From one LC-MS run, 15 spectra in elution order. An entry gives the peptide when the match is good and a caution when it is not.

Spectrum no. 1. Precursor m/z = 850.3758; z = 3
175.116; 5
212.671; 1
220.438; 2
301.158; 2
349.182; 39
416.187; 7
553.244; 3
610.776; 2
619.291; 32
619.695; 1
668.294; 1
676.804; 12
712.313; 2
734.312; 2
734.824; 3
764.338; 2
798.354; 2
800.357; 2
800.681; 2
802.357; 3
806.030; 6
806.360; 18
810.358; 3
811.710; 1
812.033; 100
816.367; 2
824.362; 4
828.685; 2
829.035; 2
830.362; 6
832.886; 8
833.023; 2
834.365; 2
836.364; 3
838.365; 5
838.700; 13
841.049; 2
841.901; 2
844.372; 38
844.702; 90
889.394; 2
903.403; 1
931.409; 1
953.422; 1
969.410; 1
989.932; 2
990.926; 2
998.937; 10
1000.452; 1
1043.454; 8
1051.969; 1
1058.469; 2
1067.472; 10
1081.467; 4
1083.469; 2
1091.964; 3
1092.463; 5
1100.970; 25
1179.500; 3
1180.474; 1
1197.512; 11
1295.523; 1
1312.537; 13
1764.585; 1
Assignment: DGSRHPGSHHEDRAGHGHSADSSR 90%
Annotation: 175.116 [y1] | 349.182 [y3] | 953.422 [y9] | 1081.467 [y11] | 619.291 [y12^2] | 676.804 [y13^2] | 998.937 [y19^2] | 1067.472 [y20^2] | 812.033 [y23^3] | 416.187 [b4] | 553.244 [b5] | 931.409 [b9] | 1197.512 [b11] | 1312.537 [b12] | 734.824 [b13^2] | 1043.454 [b20^2] | 1100.970 [b21^2] | 798.354 [y8-H2O] | 610.776 [y12-NH3^2] | 668.294 [y13-NH3^2] | 989.932 [y19-H2O^2] | 1058.469 [y20-H2O^2] | 1179.500 [b11-H2O] | 1180.474 [b11-NH3] | 1091.964 [b21-H2O^2] | 1092.463 [b21-NH3^2] | 844.372 [p-H2O^3] | 844.702 [p-NH3^3]

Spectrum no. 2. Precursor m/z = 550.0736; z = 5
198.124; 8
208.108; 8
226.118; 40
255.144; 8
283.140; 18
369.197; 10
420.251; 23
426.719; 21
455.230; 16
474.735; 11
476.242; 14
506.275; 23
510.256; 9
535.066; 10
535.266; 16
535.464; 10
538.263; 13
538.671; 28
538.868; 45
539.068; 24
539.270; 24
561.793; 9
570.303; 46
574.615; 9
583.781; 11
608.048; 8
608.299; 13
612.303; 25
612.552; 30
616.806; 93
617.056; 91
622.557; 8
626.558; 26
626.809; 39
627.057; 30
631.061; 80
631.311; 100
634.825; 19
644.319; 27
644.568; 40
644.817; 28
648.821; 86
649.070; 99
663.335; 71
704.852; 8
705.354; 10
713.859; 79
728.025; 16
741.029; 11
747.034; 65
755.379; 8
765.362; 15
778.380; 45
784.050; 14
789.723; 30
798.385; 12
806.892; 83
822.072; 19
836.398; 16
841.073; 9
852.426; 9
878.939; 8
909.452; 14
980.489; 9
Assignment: no confident match

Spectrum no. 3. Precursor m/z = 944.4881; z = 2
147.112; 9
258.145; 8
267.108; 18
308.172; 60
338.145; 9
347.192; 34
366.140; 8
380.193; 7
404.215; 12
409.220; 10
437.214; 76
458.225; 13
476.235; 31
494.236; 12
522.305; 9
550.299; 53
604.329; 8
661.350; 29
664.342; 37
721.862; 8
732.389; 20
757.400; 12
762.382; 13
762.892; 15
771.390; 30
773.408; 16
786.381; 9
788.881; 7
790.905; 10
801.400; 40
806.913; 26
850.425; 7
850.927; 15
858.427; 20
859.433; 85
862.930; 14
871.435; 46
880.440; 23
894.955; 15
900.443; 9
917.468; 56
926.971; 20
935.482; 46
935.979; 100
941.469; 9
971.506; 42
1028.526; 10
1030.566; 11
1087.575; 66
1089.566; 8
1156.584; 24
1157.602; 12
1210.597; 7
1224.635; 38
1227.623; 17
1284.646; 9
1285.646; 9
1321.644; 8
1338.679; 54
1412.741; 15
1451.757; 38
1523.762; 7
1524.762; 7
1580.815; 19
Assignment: VAHEINHGIGQAGKEAEK 99%
Annotation: 147.112 [y1] | 347.192 [y3] | 476.235 [y4] | 604.329 [y5] | 661.350 [y6] | 732.389 [y7] | 917.468 [y9] | 1087.575 [y11] | 1224.635 [y12] | 1338.679 [y13] | 1451.757 [y14] | 1580.815 [y15] | 790.905 [y15^2] | 859.433 [y16^2] | 894.955 [y17^2] | 308.172 [b3] | 437.214 [b4] | 550.299 [b5] | 664.342 [b6] | 801.400 [b7] | 858.427 [b8] | 971.506 [b9] | 1028.526 [b10] | 1156.584 [b11] | 1227.623 [b12] | 1284.646 [b13] | 1412.741 [b14] | 771.390 [b15^2] | 806.913 [b16^2] | 871.435 [b17^2] | 258.145 [y2-H2O] | 458.225 [y4-H2O] | 900.443 [y9-NH3] | 1321.644 [y13-NH3] | 850.425 [y16-H2O^2] | 850.927 [y16-NH3^2] | 1210.597 [b12-NH3] | 1523.762 [b15-H2O] | 1524.762 [b15-NH3] | 409.220 [a4] | 522.305 [a5] | 773.408 [a7] | 935.482 [p-H2O^2] | 935.979 [p-NH3^2] | 267.108 [int. HE] | 338.145 [int. AHE] | 380.193 [int. HEI] | 494.236 [int. HEIN] | 1285.646 [b13 M+1]

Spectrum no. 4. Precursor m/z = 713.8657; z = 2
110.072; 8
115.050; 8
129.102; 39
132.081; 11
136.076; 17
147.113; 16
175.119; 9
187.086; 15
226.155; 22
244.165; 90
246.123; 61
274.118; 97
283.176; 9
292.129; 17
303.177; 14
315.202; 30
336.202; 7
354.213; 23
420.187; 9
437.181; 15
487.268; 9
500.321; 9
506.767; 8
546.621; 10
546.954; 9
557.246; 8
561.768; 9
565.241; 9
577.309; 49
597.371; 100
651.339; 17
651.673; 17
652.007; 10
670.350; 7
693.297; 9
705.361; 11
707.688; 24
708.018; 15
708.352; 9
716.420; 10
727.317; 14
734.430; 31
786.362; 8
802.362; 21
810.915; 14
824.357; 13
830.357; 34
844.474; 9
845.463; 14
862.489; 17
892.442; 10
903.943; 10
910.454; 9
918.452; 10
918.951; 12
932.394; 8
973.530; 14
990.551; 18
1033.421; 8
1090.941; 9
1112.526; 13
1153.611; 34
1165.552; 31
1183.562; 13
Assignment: unidentified

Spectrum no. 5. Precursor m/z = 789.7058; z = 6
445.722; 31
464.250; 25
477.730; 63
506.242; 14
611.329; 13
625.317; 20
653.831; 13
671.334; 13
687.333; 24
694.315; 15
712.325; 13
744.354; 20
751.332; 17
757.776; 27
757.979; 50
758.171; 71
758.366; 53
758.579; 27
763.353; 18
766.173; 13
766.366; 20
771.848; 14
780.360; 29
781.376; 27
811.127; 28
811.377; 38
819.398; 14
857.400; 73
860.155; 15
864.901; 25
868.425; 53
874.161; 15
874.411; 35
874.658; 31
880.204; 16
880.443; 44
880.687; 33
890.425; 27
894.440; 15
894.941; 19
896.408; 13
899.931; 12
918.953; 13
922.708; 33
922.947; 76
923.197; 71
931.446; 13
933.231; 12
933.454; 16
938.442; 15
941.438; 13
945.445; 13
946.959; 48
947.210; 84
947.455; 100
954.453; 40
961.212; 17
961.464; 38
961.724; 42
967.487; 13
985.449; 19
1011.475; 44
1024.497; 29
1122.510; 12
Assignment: none found

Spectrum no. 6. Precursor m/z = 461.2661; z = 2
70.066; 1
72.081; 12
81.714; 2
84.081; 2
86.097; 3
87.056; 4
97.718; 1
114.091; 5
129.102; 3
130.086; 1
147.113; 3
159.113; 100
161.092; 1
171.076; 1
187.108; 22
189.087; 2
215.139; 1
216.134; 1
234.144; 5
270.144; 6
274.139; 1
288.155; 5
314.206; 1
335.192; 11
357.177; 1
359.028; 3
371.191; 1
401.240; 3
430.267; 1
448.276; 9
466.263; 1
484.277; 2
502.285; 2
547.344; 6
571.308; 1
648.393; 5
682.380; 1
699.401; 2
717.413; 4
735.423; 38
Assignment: unassigned

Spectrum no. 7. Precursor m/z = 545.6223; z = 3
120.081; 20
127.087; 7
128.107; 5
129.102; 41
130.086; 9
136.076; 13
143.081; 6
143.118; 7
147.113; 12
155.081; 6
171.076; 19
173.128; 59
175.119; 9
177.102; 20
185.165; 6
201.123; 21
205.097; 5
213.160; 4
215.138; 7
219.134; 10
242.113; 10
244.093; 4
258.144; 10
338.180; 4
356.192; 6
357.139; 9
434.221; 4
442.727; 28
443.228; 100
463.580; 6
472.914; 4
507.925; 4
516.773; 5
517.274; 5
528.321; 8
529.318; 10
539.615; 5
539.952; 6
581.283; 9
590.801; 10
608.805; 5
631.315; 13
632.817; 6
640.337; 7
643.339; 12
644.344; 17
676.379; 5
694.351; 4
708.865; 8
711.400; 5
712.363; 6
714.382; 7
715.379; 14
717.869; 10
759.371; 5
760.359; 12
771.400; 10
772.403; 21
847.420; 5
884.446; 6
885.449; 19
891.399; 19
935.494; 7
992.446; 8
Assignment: unidentified

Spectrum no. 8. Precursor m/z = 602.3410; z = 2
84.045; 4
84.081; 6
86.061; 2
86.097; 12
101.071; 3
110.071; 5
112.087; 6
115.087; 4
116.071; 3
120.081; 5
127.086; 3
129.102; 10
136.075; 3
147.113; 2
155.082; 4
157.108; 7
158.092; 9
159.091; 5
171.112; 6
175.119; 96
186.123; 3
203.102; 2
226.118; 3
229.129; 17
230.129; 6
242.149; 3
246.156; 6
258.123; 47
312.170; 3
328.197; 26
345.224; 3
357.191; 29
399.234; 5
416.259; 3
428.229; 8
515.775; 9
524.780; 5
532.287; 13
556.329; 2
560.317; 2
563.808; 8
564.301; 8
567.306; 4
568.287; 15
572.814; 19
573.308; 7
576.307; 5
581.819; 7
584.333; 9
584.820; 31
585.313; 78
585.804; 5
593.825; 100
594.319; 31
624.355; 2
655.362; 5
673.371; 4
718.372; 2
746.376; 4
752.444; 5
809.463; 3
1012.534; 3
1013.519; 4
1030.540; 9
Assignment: unknown

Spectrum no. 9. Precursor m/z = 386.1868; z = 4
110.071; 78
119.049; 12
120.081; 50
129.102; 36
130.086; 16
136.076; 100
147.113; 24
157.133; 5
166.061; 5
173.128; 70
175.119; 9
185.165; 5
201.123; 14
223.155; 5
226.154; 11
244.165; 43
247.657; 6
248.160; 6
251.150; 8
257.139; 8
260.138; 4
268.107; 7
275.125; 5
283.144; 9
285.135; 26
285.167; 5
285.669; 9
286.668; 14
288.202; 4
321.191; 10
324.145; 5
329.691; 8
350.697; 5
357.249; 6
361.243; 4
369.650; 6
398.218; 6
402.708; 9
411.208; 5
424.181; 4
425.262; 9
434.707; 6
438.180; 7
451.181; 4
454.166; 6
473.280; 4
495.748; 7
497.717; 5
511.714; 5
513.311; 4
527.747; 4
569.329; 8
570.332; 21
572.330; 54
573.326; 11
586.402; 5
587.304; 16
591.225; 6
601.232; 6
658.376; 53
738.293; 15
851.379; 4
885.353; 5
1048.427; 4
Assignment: YFHHNSDFHIPK 90%
Annotation: 147.113 [y1] | 244.165 [y2] | 357.249 [y3] | 247.657 [y4^2] | 321.191 [y5^2] | 451.181 [b7^2] | 1048.427 [b8] | 129.102 [y1-H2O] | 130.086 [y1-NH3] | 226.154 [y2-H2O] | 283.144 [a2] | 398.218 [int. FHI] | 454.166 [int. HNSD] | 110.071 [Imm-H] | 120.081 [Imm-F] | 136.076 [Imm-Y]

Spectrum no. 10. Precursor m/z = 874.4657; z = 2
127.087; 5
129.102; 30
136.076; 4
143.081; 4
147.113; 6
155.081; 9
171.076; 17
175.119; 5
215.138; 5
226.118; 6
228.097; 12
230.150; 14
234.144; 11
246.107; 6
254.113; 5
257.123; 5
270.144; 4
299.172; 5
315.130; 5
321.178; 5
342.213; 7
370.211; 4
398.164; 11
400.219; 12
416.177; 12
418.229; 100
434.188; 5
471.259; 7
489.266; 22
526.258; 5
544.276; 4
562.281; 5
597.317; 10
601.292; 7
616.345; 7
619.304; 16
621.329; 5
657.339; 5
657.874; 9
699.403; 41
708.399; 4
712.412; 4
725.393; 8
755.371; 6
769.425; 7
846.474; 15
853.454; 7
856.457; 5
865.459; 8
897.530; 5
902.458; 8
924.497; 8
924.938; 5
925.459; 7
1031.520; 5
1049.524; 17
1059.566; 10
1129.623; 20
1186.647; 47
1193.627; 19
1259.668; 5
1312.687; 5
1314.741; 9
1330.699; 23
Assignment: no peptide assigned

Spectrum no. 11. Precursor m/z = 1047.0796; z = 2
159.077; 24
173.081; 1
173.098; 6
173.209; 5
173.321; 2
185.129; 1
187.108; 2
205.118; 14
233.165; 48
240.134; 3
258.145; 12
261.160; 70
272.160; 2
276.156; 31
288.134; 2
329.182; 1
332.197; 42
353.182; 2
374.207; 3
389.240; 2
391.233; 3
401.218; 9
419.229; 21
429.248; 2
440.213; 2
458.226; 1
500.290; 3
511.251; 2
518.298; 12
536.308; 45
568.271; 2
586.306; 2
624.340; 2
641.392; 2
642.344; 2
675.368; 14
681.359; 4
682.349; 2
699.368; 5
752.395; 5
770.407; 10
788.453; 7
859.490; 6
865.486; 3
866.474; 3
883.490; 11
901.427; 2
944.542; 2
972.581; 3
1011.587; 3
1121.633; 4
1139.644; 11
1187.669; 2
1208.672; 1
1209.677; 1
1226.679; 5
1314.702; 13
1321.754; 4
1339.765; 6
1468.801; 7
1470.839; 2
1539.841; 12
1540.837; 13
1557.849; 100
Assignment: unknown

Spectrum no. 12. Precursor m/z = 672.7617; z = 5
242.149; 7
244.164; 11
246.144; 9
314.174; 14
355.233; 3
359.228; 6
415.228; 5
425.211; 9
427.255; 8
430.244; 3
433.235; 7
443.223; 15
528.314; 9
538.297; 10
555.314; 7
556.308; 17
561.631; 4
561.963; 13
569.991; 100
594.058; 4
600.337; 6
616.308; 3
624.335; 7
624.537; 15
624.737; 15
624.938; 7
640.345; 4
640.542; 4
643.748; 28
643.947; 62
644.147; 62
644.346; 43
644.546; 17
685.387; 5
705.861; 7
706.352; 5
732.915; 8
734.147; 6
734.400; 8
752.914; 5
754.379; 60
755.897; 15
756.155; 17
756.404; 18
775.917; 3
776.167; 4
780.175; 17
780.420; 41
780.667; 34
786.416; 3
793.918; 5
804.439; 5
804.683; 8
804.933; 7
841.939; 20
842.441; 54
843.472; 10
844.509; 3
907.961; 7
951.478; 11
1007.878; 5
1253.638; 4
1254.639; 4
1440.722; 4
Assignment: no peptide assigned

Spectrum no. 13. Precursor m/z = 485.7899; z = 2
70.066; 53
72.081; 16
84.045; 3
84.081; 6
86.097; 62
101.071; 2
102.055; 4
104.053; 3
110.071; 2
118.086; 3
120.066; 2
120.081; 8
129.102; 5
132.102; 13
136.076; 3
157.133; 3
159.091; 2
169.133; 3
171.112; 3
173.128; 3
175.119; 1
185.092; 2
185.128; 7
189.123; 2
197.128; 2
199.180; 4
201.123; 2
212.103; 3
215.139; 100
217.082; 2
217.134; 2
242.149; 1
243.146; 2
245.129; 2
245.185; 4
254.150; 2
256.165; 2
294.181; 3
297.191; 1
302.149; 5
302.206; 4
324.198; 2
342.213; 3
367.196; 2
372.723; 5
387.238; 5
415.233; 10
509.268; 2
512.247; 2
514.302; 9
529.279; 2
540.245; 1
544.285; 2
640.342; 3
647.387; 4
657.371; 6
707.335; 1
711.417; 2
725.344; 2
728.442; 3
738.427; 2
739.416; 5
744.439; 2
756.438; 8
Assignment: no confident match

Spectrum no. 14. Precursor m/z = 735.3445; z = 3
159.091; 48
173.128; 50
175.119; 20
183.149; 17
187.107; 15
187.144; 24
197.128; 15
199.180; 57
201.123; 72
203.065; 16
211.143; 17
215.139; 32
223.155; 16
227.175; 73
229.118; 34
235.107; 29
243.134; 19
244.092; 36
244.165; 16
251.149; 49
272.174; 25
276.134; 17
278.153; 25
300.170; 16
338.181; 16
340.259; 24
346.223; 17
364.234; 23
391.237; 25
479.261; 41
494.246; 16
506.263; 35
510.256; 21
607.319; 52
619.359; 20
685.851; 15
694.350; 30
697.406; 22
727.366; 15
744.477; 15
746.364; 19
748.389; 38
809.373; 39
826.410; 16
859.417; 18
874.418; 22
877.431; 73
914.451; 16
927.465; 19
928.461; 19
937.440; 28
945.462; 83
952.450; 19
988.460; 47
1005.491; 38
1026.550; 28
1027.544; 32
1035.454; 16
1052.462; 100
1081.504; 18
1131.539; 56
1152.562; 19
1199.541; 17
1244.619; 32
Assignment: no reliable match

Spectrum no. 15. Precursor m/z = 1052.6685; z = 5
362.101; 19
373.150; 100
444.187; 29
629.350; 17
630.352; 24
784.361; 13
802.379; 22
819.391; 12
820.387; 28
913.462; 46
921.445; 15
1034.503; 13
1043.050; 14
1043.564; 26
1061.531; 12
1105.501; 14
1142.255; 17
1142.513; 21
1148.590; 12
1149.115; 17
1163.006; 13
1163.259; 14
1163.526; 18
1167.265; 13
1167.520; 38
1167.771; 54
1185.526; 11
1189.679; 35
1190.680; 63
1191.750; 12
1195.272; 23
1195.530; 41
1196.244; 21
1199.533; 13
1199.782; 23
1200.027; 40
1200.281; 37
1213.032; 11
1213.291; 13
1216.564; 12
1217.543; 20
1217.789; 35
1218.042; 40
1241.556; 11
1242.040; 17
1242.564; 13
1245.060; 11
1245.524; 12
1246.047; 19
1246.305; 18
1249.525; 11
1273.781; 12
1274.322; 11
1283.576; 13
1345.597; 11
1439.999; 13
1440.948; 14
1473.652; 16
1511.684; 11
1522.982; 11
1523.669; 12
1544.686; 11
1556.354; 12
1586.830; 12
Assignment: unknown

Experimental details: Species: Homo sapiens. Label-free proteomics of skin biopsies comparing lesional and normally looking (uninvolved) skin of plaque psoriasis patients with skin of healthy volunteers. Each patient gave a paired lesional and uninvolved biopsy; volunteers gave one biopsy each (5 per group). Differentially expressed proteins were examined for metabolic changes and estrogen-responsive proteins. The sample: material: healthy skin; clinical group: healthy volunteer. Digested with trypsin. Run on Q Exactive, fragmented with HCD.